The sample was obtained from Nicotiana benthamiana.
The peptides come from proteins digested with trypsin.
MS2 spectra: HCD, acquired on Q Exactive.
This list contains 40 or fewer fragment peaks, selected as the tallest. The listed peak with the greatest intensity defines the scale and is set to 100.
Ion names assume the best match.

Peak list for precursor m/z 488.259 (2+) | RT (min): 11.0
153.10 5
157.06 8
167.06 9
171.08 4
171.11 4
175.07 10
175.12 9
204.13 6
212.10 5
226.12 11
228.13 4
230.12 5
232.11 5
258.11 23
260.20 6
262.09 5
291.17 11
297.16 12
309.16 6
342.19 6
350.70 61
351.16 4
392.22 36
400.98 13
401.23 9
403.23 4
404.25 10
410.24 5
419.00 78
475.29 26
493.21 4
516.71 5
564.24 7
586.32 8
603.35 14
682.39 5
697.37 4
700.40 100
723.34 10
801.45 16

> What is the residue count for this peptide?
A total of 10 residues.

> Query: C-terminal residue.
That is lysine (K).

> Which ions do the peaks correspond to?
157.06: b2-H2O | 175.07: b2 | 204.13: y2 | 226.12: internal-PQ | 258.11: b3-H2O | 291.17: y3 | 297.16: internal-PQA | 342.19: y7-NH3 2+ | 350.70: y7 2+ | 392.22: y8-H2O 2+ | 401.23: y8 2+ | 404.25: y4 | 410.24: internal-PQAL | 475.29: y5 | 586.32: y6-NH3 | 603.35: y6 | 682.39: y7-H2O | 700.40: y7 | 801.45: y8

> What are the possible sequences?
SSTPQALSGK (prob. 99%)

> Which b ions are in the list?
b2.

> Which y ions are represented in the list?
y2, y3, y4, y5, y6, y7 and y8.